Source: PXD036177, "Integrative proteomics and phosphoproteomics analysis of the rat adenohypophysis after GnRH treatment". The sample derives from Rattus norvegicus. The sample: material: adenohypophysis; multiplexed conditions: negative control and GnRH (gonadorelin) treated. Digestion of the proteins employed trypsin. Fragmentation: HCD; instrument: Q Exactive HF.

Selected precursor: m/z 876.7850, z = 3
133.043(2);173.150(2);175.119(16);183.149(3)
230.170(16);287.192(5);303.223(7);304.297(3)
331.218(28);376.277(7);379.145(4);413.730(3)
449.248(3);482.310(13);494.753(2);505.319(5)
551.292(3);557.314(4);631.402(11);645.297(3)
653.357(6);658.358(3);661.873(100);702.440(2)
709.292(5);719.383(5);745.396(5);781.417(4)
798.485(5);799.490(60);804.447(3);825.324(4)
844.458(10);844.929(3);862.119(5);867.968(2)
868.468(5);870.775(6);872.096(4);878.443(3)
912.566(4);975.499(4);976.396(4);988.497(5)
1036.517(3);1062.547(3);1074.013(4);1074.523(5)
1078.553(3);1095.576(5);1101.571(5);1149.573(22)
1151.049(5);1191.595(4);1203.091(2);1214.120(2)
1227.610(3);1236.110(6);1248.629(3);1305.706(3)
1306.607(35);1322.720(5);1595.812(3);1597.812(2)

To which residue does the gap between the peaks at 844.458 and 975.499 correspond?
With a residue mass of 131.040, methionine (M) matches the gap of 131.041.

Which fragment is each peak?
- y1 +R, 175.119
- y4 +PPL, 482.310
- y11, 1322.720
- y11++, 661.873
- y12++ +D, 719.383
- y18++, 1036.517
- y20++ +PE, 1149.573
- b1 +(+229.16)-T, 331.218
- b3 +PE, 557.314
- b4 +T, 658.358
- b5 +S, 745.396
- b6 +V, 844.458
- b7 +M, 975.499
- b8 +S, 1062.547
- b9 +E, 1191.595
- b10 +D, 1306.607
- b17++, 1074.013
- b20++ +PPL, 1227.610
- y6-NH3, 781.417
- y9-NH3, 1095.576
- y11-NH3, 1305.706
- y11-NH3++, 653.357
- a1, 303.223
- parent-H2O+++, 870.775
- internal PETSVM, 645.297
- imm(C(cam)), 133.043
- cleaved tag, 230.170
- b17++ isotope, 1074.523

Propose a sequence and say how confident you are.
(+229.16)-TPETSVMSEDPISNLC(+57.02)RPPLR
How sure: 0.99
Other contenders: nothing close

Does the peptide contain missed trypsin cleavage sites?
Zero missed sites.

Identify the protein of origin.
Torsin-1A-interacting protein 1 (Tor1aip1, Q5PQX1), residues 182 to 202.

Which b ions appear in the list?
b1, b3, b4, b5, b6, b7, b8, b9, b10, b17 and b20.